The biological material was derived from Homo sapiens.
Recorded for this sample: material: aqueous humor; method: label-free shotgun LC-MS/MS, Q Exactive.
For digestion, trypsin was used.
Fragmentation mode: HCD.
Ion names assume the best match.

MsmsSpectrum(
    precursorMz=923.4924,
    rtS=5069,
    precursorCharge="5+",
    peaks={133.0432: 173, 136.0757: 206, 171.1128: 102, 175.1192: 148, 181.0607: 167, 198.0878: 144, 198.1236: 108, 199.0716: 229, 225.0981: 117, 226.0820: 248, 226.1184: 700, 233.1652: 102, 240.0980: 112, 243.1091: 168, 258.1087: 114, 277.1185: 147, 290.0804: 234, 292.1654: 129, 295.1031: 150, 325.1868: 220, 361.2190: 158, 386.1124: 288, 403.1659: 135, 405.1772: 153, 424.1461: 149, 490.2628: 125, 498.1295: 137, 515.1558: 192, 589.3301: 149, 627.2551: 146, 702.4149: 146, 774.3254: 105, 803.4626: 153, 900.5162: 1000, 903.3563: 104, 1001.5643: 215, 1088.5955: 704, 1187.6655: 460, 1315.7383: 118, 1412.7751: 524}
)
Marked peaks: 175.12 [y1 +R], 361.22 [y3 +VS], 490.26 [y4 +E], 589.33 [y5 +V], 702.41 [y6 +L], 803.46 [y7 +T], 900.52 [y8 +P], 1001.56 [y9 +T], 1088.60 [y10 +S], 1187.67 [y11 +V], 1412.78 [y13 +PQ], 243.11 [b2 +QN], 225.10 [b2-H2O], 226.08 [b2-NH3], 386.11 [b3-NH3], 515.16 [b4-NH3], 627.26 [b5-H2O], 774.33 [b6-H2O], 171.11 [LG internal], 198.12 [PQ-CO internal], 226.12 [PQ internal], 240.10 [EQ-H2O internal], 258.11 [EQ internal], 277.12 [FE internal], 290.08 [C(cam)E internal], 292.17 [YK internal], 325.19 [VPQ internal], 403.17 [C(cam)EL internal], 405.18 [FEQ internal], 133.04 [imm. C(cam)], 136.08 [imm. Y]
Candidate peptides:
1. QNC(cam)ELFEQLGEYKFQNALLVRYTKKVPQVSTPTLVEVSR isolated at M+1 (prob. 85%)
2. none of these (prob. 15%)
Modifications: carbamidomethylation on C3; Chemical formula: C207H331N55O62S; Calculated monoisotopic mass: 4611.4159 Da; Matched intensity: 85%; Source protein: Albumin (ALB, P02768); Position in protein: 414-452; Measured neutral mass: 4612.426 Da (M+1 peak); Stretches of unproven order: Q1-N2, C3-V26, P27-Q28, V37-S38